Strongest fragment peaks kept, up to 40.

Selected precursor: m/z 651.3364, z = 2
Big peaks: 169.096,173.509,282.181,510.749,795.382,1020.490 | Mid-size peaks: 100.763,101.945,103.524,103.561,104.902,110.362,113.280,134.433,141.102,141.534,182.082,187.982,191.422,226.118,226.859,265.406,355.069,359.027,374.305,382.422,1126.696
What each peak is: y6 (795.382), y8 +PQ (1020.490), y8 2+ (510.749), b2 +PA (169.096), b3 +I (282.181), a2 (141.102), int PQ (226.118)
Potential peptides:
1. PAIPQPVC(cam)TYR 0.70
2. another sequence or form 0.30
Precursor neutral mass: 1300.658 Da

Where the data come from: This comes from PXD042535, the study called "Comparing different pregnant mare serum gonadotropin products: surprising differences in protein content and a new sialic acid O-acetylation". The sample derives from Equus caballus. 50 µg of each product digested by modified FASP (3K MWCO filter, DTT reduction, iodoacetamide alkylation) with trypsin or GluC for 16 h, C18 ZipTip desalting; LC-MS/MS on Q Exactive. Conditions of this sample: material: pregnant mare serum gonadotropin product; product: company C. Enzyme used for proteolysis: trypsin. Spectrometer: Q Exactive.